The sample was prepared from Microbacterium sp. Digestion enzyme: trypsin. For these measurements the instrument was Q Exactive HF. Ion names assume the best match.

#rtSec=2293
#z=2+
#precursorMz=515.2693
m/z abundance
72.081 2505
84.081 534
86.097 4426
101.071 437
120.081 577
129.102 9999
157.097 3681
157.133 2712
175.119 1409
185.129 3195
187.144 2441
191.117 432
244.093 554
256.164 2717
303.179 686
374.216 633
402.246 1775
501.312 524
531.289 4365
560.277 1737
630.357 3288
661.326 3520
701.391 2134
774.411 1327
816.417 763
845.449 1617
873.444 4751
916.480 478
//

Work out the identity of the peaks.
[(72.081, "imm. V"), (129.102, "a2+"), (157.097, "b2+"), (175.119, "y1+"), (244.093, "int. GDA"), (303.179, "y3+"), (402.246, "y4+"), (531.289, "y5+"), (630.357, "y6+"), (701.391, "y7+"), (816.417, "y8+"), (873.444, "y9+")]

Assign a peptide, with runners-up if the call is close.
1. GVGDAVEVAGR (high)

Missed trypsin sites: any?
No missed sites.

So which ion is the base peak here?
The ion at m/z 129.102 is a2+, corresponding to the first 2 residues (GV), charge 1+, minus CO.